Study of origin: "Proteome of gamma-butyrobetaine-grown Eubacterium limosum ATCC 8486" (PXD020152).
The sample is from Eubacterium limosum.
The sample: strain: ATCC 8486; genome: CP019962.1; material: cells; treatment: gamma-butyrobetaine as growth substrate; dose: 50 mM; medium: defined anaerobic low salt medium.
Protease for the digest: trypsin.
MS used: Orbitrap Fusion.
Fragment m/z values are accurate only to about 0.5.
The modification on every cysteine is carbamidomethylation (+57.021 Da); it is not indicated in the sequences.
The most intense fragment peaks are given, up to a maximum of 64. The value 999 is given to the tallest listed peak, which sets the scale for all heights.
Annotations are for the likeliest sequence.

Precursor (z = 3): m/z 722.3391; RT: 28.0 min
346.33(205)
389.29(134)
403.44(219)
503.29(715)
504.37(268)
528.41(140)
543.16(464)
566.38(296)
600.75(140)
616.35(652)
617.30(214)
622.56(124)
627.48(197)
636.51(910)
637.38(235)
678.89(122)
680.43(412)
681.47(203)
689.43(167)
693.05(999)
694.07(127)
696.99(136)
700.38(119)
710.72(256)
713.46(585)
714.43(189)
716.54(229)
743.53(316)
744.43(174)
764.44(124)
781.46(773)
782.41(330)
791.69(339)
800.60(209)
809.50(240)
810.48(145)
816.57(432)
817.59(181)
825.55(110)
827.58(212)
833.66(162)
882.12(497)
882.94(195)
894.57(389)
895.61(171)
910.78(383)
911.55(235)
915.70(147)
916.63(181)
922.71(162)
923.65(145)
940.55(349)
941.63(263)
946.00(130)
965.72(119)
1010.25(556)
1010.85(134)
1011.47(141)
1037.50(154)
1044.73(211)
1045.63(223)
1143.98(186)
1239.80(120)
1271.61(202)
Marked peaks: 346.33 = y3, 403.44 = y4, 566.38 = y5, 680.43 = y6, 781.46 = y7, 894.57 = y8, 965.72 = y9, 1037.50 = b9, 1271.61 = b11, 636.51 = b11(2+), 693.05 = b12(2+), 743.53 = b13(2+), 800.60 = b14(2+), 882.12 = b15(2+), 910.78 = b16(2+), 946.00 = b17(2+), 1010.25 = b18(2+), 764.44 = y7-17, 627.48 = b11-18(2+), 600.75 = b10(2+) or y11(2+), 716.54 = p-18(3+), 681.47 = y6 M+1, 782.41 = y7 M+1, 895.61 = y8 M+1
Rank 1: SYEKDDLDAYAITNYGAQK
Posterior probability: 99%
Elemental formula: C95H141N23O35
Mass error: -0.3 ppm
Matched intensity: 47%
Bonds covered: 10 of 18
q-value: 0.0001
Source protein: Helix-turn-helix domain containing protein (B2M23_20245, A0AAC9W5E8)
Residues: 140-158
Observed mass: 2163.995 Da
Order not fixed by the main ion series: S1-A9